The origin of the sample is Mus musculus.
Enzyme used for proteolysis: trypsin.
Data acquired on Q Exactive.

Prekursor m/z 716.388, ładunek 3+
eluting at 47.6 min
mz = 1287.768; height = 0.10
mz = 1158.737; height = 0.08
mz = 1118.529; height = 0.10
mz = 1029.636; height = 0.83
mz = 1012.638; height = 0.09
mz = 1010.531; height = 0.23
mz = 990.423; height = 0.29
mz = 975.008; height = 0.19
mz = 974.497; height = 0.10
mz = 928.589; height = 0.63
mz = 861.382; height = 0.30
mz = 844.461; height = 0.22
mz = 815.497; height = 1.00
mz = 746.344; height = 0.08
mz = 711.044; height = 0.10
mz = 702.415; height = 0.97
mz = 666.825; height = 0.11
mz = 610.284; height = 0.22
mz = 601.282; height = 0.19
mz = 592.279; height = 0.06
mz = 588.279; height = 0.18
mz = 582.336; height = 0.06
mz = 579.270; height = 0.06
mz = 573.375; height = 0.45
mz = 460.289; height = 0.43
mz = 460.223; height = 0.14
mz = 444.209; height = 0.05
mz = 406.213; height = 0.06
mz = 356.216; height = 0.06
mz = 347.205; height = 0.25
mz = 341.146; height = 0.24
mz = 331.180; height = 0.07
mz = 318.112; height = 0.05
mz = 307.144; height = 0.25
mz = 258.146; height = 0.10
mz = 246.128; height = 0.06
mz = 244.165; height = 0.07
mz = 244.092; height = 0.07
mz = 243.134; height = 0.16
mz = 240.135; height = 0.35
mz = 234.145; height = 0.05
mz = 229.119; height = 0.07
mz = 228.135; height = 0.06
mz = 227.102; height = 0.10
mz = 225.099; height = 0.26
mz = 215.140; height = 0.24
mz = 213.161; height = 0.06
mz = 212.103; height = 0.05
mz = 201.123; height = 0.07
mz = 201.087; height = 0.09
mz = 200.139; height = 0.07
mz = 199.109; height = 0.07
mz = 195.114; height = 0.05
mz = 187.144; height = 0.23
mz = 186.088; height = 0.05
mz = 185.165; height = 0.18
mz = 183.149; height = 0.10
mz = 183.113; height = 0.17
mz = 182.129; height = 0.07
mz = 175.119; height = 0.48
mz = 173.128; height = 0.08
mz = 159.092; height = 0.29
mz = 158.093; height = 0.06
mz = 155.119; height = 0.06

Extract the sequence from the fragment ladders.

The neutral mass of the precursor (m/z 716.388, 3+) is 2146.142 Da.

y ladder, read from the C-terminal end, beginning with water plus a proton (19.018):
y1 175.119: +156.101 = R
y3 347.205: +172.086 = a gap consistent with A + T
y4 460.289: +113.084 = L/I
y5 573.375: +113.086 = L/I
y6 702.415: +129.040 = E
y7 815.497: +113.082 = L/I
y8 928.589: +113.092 = L/I
y9 1029.636: +101.047 = T
Spacing between the final y ion and MH+: 1117.51 = an unassigned stretch

b ladder (N-terminus first), start = proton (1.007):
b2 200.139: +199.132 = a gap consistent with A + K
b3 331.180: +131.041 = M
b4 460.223: +129.043 = E
b? 588.279: +128.056 = a gap consistent with Q, or A + G
b? 746.344: +158.065 = a gap consistent with A + S, or G + T
b? 861.382: +115.038 = D
b? 990.423: +129.041 = E
b? 1118.529: +128.106 = K

What the steps support is <gap 199.132>ME<gap 128.056><gap 158.065>DEKTLLELL<gap 172.086>R; they leave the rest open. L is written for L/I.

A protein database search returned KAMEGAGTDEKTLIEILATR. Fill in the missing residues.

KA weighs 199.132, for the gap of 199.132.
GA weighs 128.059, for the gap of 128.056.
GT weighs 158.069, for the gap of 158.065.
AT weighs 172.085, for the gap of 172.086.
The whole peptide comes to 2146.130 Da, against 2146.142 measured.

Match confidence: almost certain, 99%
Annotated peaks:
y1-NH3	158.093
y1	175.119
b2-H2O	182.129
b2-NH3	183.113
internal GAG	186.088
internal TL-CO	187.144
b2	200.139
internal TL	215.140
internal EK-H2O	240.135
internal IE	243.134
internal EK	258.146
internal MEG	318.112
b3	331.180
y3	347.205
internal LIE	356.216
b4	460.223
y4	460.289
y5	573.375
b6	588.279
b12-H2O++	601.282
b12++	610.284
b13++	666.825
y6	702.415
b8	746.344
y7	815.497
y16++	844.461
b9	861.382
y8	928.589
y18++	974.497
b10	990.423
y9	1029.636
b11	1118.529